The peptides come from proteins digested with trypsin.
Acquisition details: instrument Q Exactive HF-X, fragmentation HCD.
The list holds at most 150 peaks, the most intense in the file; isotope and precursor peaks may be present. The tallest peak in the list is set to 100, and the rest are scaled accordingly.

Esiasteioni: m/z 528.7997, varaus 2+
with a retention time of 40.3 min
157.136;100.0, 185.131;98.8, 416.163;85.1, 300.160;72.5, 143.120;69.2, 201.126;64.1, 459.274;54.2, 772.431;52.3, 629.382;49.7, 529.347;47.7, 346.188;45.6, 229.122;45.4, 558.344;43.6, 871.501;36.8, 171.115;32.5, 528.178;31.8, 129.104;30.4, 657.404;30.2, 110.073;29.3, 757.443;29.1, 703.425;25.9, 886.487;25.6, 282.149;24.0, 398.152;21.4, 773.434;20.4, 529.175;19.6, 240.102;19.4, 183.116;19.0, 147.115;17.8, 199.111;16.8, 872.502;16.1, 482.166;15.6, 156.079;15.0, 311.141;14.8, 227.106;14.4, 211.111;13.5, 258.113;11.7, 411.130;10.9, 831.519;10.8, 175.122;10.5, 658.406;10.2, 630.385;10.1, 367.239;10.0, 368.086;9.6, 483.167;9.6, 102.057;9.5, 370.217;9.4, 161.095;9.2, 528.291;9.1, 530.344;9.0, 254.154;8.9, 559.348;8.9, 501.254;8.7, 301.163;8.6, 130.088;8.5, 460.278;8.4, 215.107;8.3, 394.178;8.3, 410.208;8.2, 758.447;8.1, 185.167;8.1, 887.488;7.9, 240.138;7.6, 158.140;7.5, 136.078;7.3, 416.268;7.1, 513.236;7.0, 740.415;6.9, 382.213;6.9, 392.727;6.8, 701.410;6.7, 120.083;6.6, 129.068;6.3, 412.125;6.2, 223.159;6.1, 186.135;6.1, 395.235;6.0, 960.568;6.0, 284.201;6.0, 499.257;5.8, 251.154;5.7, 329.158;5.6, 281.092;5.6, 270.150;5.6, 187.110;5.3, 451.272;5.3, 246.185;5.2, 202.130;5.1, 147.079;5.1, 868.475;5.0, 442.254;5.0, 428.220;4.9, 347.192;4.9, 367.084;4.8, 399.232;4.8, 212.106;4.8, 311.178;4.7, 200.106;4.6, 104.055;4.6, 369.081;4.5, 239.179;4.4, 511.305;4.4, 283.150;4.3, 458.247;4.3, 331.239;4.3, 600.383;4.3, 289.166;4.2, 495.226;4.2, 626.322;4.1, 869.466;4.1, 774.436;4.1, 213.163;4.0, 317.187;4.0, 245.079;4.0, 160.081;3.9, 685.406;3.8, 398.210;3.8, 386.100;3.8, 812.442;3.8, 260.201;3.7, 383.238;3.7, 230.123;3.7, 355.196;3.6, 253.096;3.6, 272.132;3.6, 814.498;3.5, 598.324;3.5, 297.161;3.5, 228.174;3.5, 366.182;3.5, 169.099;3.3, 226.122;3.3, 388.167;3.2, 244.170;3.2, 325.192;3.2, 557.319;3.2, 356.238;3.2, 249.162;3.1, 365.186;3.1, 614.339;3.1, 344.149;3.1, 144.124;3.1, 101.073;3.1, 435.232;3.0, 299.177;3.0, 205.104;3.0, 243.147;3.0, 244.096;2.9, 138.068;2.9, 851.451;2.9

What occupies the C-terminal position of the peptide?
Arginine, i.e. R.

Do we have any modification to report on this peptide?
No modifications to list.

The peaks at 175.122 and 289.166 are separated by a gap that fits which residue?
They sit 114.044 apart, and that matches asparagine (N) (residue mass 114.043).

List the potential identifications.
GIEQAVIGNR (0.99)

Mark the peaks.
mz,ion
175.122,y1
289.166,y2
346.188,y3
459.274,y4
558.344,y5
629.382,y6
757.443,y7
886.487,y8
171.115,b2
300.160,b3
428.220,b4
499.257,b5
598.324,b6
329.158,y3-NH3
740.415,y7-NH3
868.475,y8-H2O
869.466,y8-NH3
435.232,y8-NH3++
282.149,b3-H2O
410.208,b4-H2O
143.120,a2
284.201,internal AVI
299.177,internal QAV
101.073,imm Q
102.057,imm E
144.124,a2 13C
283.150,b3-H2O 13C
301.163,b3 13C
347.192,y3 13C
460.278,y4 13C
559.348,y5 13C
630.385,y6 13C
758.447,y7 13C
887.488,y8 13C

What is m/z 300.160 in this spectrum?
At m/z 300.160: b3, corresponding to the first 3 residues (GIE), charge 1+.

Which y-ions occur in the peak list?
y1, y2, y3, y4, y5, y6, y7 and y8.